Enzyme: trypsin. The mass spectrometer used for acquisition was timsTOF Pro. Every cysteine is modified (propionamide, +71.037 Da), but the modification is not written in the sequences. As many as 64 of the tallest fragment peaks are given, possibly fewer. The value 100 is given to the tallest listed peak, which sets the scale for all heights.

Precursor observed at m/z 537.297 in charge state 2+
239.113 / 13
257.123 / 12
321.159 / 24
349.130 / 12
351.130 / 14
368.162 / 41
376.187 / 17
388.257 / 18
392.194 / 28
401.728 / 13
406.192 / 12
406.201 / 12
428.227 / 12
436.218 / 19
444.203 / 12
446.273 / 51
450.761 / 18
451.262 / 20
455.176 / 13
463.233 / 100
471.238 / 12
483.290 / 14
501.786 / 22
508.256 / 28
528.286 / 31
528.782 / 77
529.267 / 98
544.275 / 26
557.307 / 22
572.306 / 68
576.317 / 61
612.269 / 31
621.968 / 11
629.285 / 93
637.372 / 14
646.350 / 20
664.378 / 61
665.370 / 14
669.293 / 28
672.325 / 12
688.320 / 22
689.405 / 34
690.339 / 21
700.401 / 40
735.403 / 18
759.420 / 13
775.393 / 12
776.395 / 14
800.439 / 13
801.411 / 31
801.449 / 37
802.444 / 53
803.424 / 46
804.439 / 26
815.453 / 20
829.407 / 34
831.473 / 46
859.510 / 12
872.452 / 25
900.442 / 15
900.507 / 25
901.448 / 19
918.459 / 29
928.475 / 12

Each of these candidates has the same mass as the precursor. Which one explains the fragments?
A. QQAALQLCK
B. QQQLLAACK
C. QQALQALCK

Candidate B. Matching the b and y ions to the spectrum gives 2 for A, 6 for B and 2 for C.

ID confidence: 0.99
Annotated peaks:
- 463.233: y4+
- 528.782: prec-NH3++
- 664.378: b6-H2O+
- 576.317: y5+
- 368.162: b3-NH3+
- 689.405: y6+
- 528.286: prec-H2O++
- 392.194: y3+
- 321.159: y2+
- 735.403: b7-H2O+
- 665.370: b6-NH3+
- 483.290: internal-QQLL
- 239.113: b2-H2O+
- 800.439: y7-NH3+
- 257.123: b2+
- 928.475: y8-NH3+